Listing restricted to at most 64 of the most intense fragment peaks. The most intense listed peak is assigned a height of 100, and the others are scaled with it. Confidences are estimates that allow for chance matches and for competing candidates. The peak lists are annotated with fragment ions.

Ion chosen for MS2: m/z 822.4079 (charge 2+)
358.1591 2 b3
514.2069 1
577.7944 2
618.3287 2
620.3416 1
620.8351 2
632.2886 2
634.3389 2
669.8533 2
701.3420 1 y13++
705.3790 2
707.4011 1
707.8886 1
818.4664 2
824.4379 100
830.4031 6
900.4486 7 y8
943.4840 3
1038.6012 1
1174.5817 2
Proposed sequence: LEDISSVPFGHLDSK (toss-up)

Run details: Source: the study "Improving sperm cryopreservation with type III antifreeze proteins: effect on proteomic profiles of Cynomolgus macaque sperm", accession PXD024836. Sample details: organism: Macaca fascicularis; material: sperm. The protease here was trypsin. The spectra were recorded on timsTOF Pro.